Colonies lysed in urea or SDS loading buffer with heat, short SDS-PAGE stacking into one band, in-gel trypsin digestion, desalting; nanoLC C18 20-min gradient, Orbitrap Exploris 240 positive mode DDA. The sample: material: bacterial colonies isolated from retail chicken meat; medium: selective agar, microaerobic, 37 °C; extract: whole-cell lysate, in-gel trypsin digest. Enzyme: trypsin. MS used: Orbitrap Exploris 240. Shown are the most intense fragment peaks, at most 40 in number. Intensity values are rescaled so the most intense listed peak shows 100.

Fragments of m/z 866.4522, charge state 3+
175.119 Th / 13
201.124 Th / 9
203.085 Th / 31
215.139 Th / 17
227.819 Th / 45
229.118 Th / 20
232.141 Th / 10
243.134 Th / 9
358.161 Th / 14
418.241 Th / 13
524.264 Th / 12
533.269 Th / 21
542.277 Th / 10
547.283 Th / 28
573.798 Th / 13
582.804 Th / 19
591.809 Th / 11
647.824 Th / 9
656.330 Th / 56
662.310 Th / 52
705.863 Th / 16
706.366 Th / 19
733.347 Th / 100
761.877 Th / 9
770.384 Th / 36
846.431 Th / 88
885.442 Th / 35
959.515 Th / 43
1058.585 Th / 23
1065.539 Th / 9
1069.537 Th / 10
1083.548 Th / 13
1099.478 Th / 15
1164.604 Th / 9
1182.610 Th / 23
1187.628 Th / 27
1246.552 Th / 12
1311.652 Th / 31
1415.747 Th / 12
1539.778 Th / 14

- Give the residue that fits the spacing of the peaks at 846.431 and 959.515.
  The step is 113.084; leucine or isoleucine (L/I) has residue mass 113.084 and matches it.

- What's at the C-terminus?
  Arginine, written R.

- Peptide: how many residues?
  The peptide is 24 residues long.

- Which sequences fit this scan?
  EILDSRGNPTVEVEVLLADESVGR
Posterior probability: 98%

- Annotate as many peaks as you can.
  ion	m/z
y1	175.119
int TV	201.124
a2	215.139
int LD	229.118
y2	232.141
b2	243.134
int EVE	358.161
y4	418.241
b10-18^2	533.269
b10^2	542.277
y5	547.283
b11-18^2	582.804
b11^2	591.809
b12^2	656.330
y6	662.310
b13^2	705.863
b13^2 M+1	706.366
y7	733.347
b14-17^2	761.877
b14^2	770.384
y8	846.431
b8	885.442
y9	959.515
y10	1058.585
b10-18	1065.539
b10	1083.548
b11-18	1164.604
b11	1182.610
y11	1187.628
b12	1311.652
y13	1415.747
b14	1539.778

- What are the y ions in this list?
  y1, y2, y4, y5, y6, y7, y8, y9, y10, y11 and y13.

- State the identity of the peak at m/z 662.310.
  mz=662.310; ion=y6; description=the last 6 residues (DESVGR), charge 1+

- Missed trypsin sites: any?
  Missed cleavages: 1; C-terminal to R6.

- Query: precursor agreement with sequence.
  Error +0.1 ppm vs. calculated m/z 866.4521.